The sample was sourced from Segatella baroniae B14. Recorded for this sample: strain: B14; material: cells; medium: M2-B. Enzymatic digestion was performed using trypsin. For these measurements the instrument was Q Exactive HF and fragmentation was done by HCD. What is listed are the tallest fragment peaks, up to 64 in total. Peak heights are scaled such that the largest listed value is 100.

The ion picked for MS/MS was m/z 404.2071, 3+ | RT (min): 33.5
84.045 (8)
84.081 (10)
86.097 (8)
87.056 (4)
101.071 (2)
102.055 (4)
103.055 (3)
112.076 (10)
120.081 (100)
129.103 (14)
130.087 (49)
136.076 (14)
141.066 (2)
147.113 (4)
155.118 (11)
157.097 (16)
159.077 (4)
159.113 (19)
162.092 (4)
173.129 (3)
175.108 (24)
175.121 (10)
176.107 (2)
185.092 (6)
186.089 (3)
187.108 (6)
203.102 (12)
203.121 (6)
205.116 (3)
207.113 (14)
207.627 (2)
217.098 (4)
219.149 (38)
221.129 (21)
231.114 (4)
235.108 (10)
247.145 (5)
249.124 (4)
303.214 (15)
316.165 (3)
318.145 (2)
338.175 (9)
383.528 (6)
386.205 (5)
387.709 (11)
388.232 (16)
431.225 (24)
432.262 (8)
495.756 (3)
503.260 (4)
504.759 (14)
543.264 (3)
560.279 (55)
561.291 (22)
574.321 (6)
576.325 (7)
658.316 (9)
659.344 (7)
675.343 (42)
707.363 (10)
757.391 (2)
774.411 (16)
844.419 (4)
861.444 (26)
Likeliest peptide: TTFSVNEEKR, 99%
Molecular formula: C51H83N15O19 | Theoretical neutral mass: 1209.5990 Da | Precursor mass error: +0.4 ppm | Intensity explained: 56% | Cleavages seen: 7 of 9 | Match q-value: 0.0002 | Species: Segatella baroniae | Measured neutral mass: 1209.599 Da
Fragment annotation:
120.081: imm F
675.343: y5
861.444: y7
175.108: a2
431.225: y7^2
221.129: internal TF-CO
159.113: internal SV-CO
774.411: y6
303.214: y2
207.113: internal FS-CO
504.759: y8^2
203.102: b2
387.709: y6^2
235.108: internal FS
84.081: imm K-NH3
175.121: y1
658.316: y5-NH3
338.175: y5^2
432.262: y3
84.045: imm E-H2O
187.108: internal SV
185.092: b2-H2O
102.055: imm E
844.419: y7-NH3
87.056: imm N
217.098: internal FS-H2O
231.114: internal TF-H2O
249.124: internal TF
495.756: y8-H2O^2
757.391: y6-NH3
207.627: y3-H2O^2